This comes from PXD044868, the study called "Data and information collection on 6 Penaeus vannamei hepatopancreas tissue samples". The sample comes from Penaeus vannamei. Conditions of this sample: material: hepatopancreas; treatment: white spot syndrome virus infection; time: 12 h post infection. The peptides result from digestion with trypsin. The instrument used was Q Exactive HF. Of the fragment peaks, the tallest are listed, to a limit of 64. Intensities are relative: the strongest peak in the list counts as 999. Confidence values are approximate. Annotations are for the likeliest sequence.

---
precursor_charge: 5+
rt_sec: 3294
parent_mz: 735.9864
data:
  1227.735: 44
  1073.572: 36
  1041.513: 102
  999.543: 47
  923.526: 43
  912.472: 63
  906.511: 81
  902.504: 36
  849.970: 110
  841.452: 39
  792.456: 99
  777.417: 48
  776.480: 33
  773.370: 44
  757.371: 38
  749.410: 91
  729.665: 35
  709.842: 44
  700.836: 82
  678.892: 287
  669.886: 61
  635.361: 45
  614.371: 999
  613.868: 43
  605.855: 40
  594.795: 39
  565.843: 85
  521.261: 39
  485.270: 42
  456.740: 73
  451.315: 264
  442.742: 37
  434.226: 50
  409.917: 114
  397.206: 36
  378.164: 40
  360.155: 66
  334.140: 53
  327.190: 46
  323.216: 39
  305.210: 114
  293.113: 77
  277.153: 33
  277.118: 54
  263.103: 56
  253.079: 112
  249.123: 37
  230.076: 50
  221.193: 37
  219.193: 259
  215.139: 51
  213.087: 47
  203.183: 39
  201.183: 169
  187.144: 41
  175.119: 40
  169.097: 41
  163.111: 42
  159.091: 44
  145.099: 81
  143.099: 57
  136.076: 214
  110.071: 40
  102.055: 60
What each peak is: y1 (451.315), y4 (776.480), y7^2 (565.843), y8 (1227.735), y8^2 (614.371), y8^3 (409.917), y9^2 (678.892), y11^2 (792.456), y12^2 (849.970), y13^2 (906.511), y15^2 (999.543), b3 (635.361), b4 (749.410), b5 (912.472), b5^2 (456.740), b6 (1041.513), b6^2 (521.261), b7^2 (594.795), b9^2 (709.842), y8-17^2 (605.855), y9-18^2 (669.886), y12-17^2 (841.452), b9-18^2 (700.836), b10-18^2 (757.371), internal TL-28 (187.144), internal TL (215.139), internal DN (230.076), internal EF-28 (249.123), internal FD (263.103), internal EF (277.118), internal YE (293.113), internal FDA (334.140), internal FET-18 (360.155), internal FET (378.164), E immonium (102.055), Y immonium (136.076), intact tag (305.210)
First choice: K[+304.2054]SDNYEFETLFDALDNIEPPTRPLDK[+304.2054] (0.95)
PTMs: an iTRAQ 8-plex tag on K1 and an iTRAQ 8-plex tag on K26; Calculated mass: 3674.8929 Da; Error: +0.7 ppm; Explained intensity: 71%; Bond coverage: 15 of 25; Source protein: Elongation factor 1-alpha (EF1a, G3EQI7); Position in protein: 35-60; Protein's organism: Penaeus vannamei; Precursor neutral mass: 3674.896 Da